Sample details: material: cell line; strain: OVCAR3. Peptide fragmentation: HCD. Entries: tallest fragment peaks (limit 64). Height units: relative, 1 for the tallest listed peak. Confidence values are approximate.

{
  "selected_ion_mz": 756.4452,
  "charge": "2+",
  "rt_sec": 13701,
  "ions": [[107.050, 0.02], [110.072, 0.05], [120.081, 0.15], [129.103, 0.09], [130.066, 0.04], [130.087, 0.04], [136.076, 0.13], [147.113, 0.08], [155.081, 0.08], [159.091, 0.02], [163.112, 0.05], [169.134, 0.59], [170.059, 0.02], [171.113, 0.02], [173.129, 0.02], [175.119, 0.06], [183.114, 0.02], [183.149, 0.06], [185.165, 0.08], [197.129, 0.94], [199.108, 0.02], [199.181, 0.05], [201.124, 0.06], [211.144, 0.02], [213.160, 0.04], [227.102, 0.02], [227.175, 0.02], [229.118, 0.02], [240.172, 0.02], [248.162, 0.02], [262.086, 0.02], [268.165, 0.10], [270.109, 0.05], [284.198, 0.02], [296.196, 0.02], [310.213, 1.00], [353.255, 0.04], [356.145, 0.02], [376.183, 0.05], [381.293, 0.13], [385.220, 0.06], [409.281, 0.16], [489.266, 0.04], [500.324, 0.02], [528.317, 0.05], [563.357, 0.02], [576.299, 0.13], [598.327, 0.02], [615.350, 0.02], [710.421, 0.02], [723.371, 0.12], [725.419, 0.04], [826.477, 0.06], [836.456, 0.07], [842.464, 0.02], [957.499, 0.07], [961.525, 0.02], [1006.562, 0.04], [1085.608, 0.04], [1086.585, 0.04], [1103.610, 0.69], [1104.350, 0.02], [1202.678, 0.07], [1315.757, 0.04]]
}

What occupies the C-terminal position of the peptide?
Lysine, i.e. K.

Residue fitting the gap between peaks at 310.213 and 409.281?
The residue mass of valine (V) is 99.068, which matches the gap of 99.068.

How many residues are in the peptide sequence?
14 residues.

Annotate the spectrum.
120.081 = immonium F, 129.103 = y1-18, 130.087 = y1-17, 147.113 = y1, 155.081 = int. PG, 169.134 = a2, 171.113 = int. GI, 173.129 = int. SL-28, 183.114 = int. SL-18, 185.165 = int. VL-28, 197.129 = b2, 199.181 = int. II-28, 201.124 = int. SL, 213.160 = int. VL, 227.175 = int. II, 268.165 = int. PGI, 284.198 = int. GII, 310.213 = b3, 376.183 = y3, 409.281 = b4, 489.266 = y4, 528.317 = int. PGIIF, 563.357 = b6, 576.299 = y5, 615.350 = int. PGIIFS, 723.371 = y6, 836.456 = y7, 1006.562 = y9, 1085.608 = y10-18, 1086.585 = y10-17, 1103.610 = y10, 1202.678 = y11, 1315.757 = y12

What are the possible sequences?
PVLVPGIIFSLNDK
Reliability: firm
Also possible: none